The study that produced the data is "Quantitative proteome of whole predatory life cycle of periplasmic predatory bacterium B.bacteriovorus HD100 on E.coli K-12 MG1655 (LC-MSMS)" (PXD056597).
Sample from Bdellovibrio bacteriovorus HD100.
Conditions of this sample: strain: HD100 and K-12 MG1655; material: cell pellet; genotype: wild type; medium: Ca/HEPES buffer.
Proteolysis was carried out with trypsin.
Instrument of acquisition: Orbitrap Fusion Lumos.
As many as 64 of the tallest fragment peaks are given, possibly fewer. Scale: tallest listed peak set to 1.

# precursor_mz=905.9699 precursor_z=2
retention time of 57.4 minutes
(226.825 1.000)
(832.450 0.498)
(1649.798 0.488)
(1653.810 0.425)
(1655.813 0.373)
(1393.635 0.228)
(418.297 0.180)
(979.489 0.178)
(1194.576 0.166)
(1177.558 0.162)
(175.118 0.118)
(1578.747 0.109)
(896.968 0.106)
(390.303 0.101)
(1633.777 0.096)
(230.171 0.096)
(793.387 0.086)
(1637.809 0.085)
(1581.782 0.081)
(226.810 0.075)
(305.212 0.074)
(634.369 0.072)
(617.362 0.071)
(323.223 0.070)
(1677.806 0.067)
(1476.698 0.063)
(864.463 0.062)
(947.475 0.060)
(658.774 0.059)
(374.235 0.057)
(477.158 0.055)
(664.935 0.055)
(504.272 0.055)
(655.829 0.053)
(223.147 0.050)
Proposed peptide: [TMTpro]-LSETEDSQITLDR (very high)
Backbone bonds with an ion: 7 of 12
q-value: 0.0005
Species: Bdellovibrio bacteriovorus
Order taken from the database: S2-E3, T4-E5, S7-Q8, T10-D12
Annotated peaks:
  175.118 y1
  305.212 intact tag
  390.303 a1
  418.297 b1
  504.272 y4
  617.362 y5
  634.369 b3
  832.450 y7
  864.463 b5
  896.968 p-H2O^2
  947.475 y8
  979.489 b6
  1177.558 y10
  1194.576 b8
  1393.635 y12